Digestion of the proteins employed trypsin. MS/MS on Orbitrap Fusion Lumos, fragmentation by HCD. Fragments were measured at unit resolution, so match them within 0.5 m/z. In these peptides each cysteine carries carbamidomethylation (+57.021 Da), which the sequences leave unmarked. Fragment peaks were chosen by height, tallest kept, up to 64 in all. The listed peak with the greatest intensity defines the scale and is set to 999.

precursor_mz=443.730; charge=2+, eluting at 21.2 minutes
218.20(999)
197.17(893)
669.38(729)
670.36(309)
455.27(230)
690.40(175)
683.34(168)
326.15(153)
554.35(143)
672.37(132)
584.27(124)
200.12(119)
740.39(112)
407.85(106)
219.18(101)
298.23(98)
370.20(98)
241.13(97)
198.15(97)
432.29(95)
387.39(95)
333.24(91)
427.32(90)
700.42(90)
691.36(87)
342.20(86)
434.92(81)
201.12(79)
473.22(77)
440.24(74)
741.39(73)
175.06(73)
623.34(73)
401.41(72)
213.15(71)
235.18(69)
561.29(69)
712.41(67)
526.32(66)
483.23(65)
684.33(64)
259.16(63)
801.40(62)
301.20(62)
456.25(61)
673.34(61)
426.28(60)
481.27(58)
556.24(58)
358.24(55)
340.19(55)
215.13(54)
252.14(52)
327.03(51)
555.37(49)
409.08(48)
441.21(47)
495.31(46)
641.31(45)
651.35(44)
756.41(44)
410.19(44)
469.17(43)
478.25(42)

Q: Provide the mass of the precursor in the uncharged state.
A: Taking the proton mass 1.00728 off the m/z and then multiplying by 2 gives 885.445 Da.

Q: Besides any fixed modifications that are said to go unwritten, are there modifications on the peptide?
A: No.

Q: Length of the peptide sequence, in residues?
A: Number of residues: 8.

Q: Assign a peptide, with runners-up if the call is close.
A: VPEEDVAK
Estimated probability: 95%

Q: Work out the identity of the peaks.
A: [(197.17, "b2"), (200.12, "y2-H2O"), (218.20, "y2"), (298.23, "a3"), (326.15, "b3"), (432.29, "y4"), (434.92, "prec-H2O^2+"), (455.27, "b4"), (456.25, "b4 isotope"), (561.29, "y5"), (641.31, "a6"), (651.35, "b6-H2O"), (669.38, "b6"), (670.36, "b6 isotope"), (672.37, "y6-H2O"), (690.40, "y6"), (691.36, "y6 isotope"), (712.41, "a7"), (740.39, "b7")]

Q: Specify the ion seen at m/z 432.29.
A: m/z 432.29: y4, the last 4 residues (DVAK), charge 1+.

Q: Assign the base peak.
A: m/z 218.20 is due to y2, that is, the last 2 residues (AK), charge 1+.

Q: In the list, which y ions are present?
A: y2, y4, y5 and y6.